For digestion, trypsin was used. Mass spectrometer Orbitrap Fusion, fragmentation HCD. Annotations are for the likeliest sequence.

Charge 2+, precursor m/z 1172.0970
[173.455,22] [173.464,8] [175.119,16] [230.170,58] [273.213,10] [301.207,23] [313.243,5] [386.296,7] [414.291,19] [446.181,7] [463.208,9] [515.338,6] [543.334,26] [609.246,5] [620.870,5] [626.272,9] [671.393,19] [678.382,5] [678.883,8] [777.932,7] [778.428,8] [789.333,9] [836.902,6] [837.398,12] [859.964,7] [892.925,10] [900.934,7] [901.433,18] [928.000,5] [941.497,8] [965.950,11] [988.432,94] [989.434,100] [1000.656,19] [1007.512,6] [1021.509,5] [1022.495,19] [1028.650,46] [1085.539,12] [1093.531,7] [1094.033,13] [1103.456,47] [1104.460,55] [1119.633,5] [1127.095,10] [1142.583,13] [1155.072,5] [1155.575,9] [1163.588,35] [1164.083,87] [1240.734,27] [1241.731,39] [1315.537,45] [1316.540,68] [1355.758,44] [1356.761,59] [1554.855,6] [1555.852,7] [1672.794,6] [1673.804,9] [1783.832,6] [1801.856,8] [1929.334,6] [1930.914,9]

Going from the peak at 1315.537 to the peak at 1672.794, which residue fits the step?
The distance between the peaks is 357.257, which fits the residue mass of lysine (K) with a TMT 6/10/11-plex tag, 357.258.

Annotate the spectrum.
175.119,y1 +R
463.208,y3 +C[Carbamidomethyl]Q
626.272,y4 +Y
789.333,y5 +Y
988.432,y7 +AQ
1103.456,y8 +D
1315.537,y10 +PD
1672.794,y11 +K[TMT6plex]
836.902,y11^2+
900.934,y12^2+ +Q
301.207,b1 +[TMT6plex]-A
414.291,b2 +L
543.334,b3 +E
671.393,b4 +Q
1028.650,b5 +K[TMT6plex]
1240.734,b7 +PD
620.870,b7^2+
1355.758,b8 +D
678.382,b8^2+
1554.855,b10 +AQ
777.932,b10^2+
446.181,y3-NH3
609.246,y4-NH3
1783.832,y12-NH3
273.213,a1
386.296,a2
515.338,a3
1000.656,a5
1163.588,parent-NH3^2+
230.170,whole tag
778.428,b10^2+ 13C
837.398,y11^2+ 13C
989.434,y7 13C
1104.460,y8 13C
1164.083,parent-NH3^2+ 13C
1241.731,b7 13C
1316.540,y10 13C
1356.761,b8 13C
1555.852,b10 13C
1673.804,y11 13C

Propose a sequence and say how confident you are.
[TMT6plex]-ALEQK[TMT6plex]PDDAQYYC[Carbamidomethyl]QR
Conf.: 99%